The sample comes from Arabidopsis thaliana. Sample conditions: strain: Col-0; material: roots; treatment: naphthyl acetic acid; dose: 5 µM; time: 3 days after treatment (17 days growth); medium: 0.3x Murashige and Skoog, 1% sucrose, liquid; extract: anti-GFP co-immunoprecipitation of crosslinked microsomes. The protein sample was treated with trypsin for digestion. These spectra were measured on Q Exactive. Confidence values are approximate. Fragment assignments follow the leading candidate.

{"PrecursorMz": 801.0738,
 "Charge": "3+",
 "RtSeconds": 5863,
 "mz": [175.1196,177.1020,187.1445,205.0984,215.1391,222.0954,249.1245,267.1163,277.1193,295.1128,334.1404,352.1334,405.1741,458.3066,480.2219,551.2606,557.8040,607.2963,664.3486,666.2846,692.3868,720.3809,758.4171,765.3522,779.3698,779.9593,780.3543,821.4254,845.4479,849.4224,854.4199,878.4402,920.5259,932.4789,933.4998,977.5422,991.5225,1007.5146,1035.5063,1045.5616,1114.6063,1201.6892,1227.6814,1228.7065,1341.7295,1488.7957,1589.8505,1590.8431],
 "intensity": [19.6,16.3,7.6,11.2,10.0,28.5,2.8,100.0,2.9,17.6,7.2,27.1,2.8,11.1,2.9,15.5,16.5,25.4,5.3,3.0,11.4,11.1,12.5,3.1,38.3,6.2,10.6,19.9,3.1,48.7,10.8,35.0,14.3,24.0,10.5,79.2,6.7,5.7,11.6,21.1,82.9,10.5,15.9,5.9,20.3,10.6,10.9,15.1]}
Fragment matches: y1 +R 175.1196; y4 +AIV 458.3066; y8 920.5259; y9 +G 977.5422; y10 +H 1114.6063; y10++ 557.8040; y11 +I 1227.6814; y12 +N 1341.7295; y13 +F 1488.7957; y14 +T 1589.8505; b2 +MY 295.1128; b3 +G 352.1334; a2 267.1163; internal GF-CO 177.1020; internal LT-CO 187.1445; internal GF 205.0984; internal LT 215.1391; internal TF 249.1245; internal FE 277.1193; internal GFE 334.1404; y14 M+1 1590.8431
Peptide matches:
1. MYGFEALTFNIHGGYLEAIVR - 99%
Chemical formula: C112H165N27O30S | Calculated mass: 2400.1936 Da | Intensity explained: 56% | Neutral mass: 2400.200 Da | Stretches of unproven order: M1-Y2, F4-L7, G14-E17, A18-V20